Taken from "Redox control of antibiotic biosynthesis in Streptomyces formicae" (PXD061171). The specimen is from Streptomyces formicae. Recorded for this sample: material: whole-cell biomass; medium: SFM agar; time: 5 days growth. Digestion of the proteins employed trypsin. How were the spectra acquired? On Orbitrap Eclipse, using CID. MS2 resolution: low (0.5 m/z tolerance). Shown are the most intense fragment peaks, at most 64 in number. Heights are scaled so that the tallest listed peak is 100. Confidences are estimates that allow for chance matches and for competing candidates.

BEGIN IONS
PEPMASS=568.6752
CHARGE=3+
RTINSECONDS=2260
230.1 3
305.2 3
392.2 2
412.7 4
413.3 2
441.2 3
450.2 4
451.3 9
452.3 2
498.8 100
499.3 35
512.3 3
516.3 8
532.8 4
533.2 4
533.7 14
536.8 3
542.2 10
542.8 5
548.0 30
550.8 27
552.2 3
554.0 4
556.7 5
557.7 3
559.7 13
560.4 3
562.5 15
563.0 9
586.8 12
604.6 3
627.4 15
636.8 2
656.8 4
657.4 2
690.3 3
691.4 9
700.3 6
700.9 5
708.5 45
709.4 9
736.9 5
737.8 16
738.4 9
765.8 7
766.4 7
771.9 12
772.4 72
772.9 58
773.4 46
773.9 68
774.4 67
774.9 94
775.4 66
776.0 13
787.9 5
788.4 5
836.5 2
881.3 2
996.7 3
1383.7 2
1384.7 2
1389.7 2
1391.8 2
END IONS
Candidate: (tmtpro)-SK(tmtpro)GDQEK(tmtpro)
P(correct): 99%
Mods: a TMTpro tag on the N-terminus, a TMTpro tag on K2 and a TMTpro tag on K7; Formula: C55[13C]21H129N13[15N]6O23; Error: +0.1 ppm; Cleavages seen: 3 of 6; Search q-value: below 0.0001; Organism: Streptomyces formicae; Observed mass: 1703.004 Da
Marked peaks:
ion	m/z
y1	451.3
y3	708.5
y6++	656.8
b1	392.2
b4	996.7
b4++	498.8
b6++	627.4
y3-NH3	691.4
y2-H2O or b5++	562.5
y1 isotope	452.3
y3 isotope	709.4